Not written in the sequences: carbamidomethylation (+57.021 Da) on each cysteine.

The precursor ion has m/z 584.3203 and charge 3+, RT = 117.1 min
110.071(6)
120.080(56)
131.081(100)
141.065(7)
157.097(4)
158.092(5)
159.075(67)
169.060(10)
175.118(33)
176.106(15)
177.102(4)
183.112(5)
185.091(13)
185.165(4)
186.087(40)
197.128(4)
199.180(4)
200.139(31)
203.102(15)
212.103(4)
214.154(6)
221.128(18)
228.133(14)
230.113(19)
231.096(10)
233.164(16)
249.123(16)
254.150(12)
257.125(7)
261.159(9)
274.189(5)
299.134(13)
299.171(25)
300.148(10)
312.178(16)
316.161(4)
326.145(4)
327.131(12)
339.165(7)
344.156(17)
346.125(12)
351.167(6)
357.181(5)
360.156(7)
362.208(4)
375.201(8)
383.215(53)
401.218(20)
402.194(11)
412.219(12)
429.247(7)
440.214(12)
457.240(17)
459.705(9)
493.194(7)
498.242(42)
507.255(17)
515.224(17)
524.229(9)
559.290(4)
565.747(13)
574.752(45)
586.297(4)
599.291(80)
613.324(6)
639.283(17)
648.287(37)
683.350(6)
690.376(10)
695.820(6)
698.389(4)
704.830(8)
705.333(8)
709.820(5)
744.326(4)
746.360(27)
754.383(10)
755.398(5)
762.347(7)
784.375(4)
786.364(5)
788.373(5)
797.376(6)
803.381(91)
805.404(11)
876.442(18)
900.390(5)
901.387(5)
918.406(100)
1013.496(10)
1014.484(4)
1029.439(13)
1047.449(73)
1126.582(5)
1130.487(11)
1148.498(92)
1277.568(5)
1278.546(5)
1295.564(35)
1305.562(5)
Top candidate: QLNAVVIHADSSLEVR
Conf.: strong, 85%
Alternatives: something unlisted (very weak, 15%)
Modifications: none | Formula: C75H127N23O25 | Precursor error: +1.0 ppm | Bonds covered: 10 of 15 | Taxon: Mycobacterium tuberculosis | Residues whose order the peaks leave open: Q1-L2, A4-V5, S11-E14
Matched peaks: 498.242 = y9-H2O(2+), 175.118 = y1, 876.442 = y8, 507.255 = y9(2+), 805.404 = y7, 1013.496 = y9, 690.376 = y6, 339.165 = b3-NH3, 429.247 = b8-H2O(2+), 613.324 = y11(2+), 110.071 = imm H, 214.154 = a2, 274.189 = y2, 755.398 = y14(2+), 158.092 = y1-NH3, 1126.582 = y10, 788.373 = y7-NH3, 698.389 = y13(2+)
Looks chimeric with: SAANLFTEDGFTDAHR (3+, m/z 584.61): 159.075 = b2, 230.113 = b3, 312.178 = y2, 344.156 = b4, 383.215 = y3, 457.240 = b5, 599.291 = y5, 746.360 = y6, 803.381 = y7, 918.406 = y8, 1047.449 = y9, 1148.498 = y10, 1295.564 = y11

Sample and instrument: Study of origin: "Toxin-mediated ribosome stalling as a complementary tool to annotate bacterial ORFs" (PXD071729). The sample comes from Mycobacterium tuberculosis H37Rv. The protein sample was treated with trypsin for digestion. Spectra from Orbitrap Eclipse.